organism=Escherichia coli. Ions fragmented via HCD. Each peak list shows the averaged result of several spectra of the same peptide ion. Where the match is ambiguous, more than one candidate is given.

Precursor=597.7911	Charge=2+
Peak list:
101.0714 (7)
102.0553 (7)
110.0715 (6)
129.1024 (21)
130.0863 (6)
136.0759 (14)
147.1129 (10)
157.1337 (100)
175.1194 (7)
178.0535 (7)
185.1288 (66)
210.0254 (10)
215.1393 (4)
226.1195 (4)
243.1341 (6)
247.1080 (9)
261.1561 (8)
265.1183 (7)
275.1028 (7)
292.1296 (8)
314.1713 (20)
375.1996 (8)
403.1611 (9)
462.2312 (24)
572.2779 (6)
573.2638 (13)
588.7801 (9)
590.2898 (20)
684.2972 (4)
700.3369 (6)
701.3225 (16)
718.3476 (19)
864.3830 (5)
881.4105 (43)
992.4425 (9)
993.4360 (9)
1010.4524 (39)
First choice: ALEYQQSNNK, probability 99%
Modified residues: none
Residues the ladder does not order: A1-L2
What each peak is: 101.0714 = immonium Q | 102.0553 = immonium E | 129.1024 = y1-H2O | 130.0863 = y1-NH3 | 136.0759 = immonium Y | 147.1129 = y1 | 157.1337 = a2 | 185.1288 = b2 | 215.1393 = int LE-CO | 243.1341 = int LE | 261.1561 = y2 | 292.1296 = int YQ | 314.1713 = b3 | 375.1996 = y3 | 462.2312 = y4 | 572.2779 = y5-H2O | 573.2638 = y5-NH3 | 590.2898 = y5 | 700.3369 = y6-H2O | 701.3225 = y6-NH3 | 718.3476 = y6 | 864.3830 = y7-NH3 | 881.4105 = y7 | 992.4425 = y8-H2O | 993.4360 = y8-NH3 | 1010.4524 = y8